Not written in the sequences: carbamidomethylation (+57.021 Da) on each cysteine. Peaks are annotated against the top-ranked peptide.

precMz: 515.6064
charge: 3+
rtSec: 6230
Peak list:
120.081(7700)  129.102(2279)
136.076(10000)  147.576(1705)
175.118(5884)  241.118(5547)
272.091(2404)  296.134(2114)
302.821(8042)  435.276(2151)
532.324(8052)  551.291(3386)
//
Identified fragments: 175.118 = y1, 435.276 = y3, 532.324 = y4, 296.134 = b3, 551.291 = b6, 120.081 = Imm-F, 136.076 = Imm-Y
Assignment: GTHLAAPAMYPFLR (0.90)
Chemical formula: C72H109N19O17S
Precursor mass error: +0.3 ppm
Intensity explained: 66%
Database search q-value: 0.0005
From protein: Xaa-Pro dipeptidase (pepQ, B4EWE3)
Taxon: Proteus mirabilis

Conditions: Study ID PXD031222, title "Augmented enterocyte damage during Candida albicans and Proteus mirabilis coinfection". The study's record names Candida albicans and Proteus mirabilis HI4320. Sample conditions: strain: HI4320; medium: KBM cell culture medium; treatment: none (unconditioned medium); time: 5 h. Protein cleavage by trypsin. Instrument of acquisition: Q Exactive HF.